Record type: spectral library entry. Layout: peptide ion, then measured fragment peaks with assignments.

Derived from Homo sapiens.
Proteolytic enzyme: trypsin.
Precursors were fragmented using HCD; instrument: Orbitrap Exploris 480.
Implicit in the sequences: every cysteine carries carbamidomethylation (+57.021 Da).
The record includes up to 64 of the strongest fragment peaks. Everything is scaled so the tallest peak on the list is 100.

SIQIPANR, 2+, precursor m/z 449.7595
101.071 30 imm Q
102.055 2
104.053 2
110.071 3
120.081 5
128.108 2
129.066 2
129.102 4
136.076 4
143.118 4
147.113 2
159.077 3
171.113 2
173.129 85 a2
175.119 12 y1
196.145 8
197.129 7
199.181 3
201.124 24 b2
214.156 14 int. IQ-28
218.150 2
223.108 2
224.139 5
225.124 2
226.348 10
226.381 9
229.130 17 y4^2
242.150 8 int. IQ
244.167 2
270.145 1
272.137 2 y2-17
283.141 1 int. PAN
289.163 1 y2
312.178 3
324.195 2
329.183 32 b3
340.697 9
360.199 2 y3
367.080 1
373.218 2
440.225 9 y4-17
442.269 2 b4
457.252 100 y4
460.775 3
472.288 2
509.303 2
531.324 2
545.305 3
553.317 3
570.336 30 y5
585.294 2
601.301 3
646.356 2
647.375 2
672.371 3
673.362 5
674.348 3
680.389 4
681.370 10 y6-17
698.395 56 y6
714.341 2
715.374 2
786.383 3
787.397 3
Conf.: 99%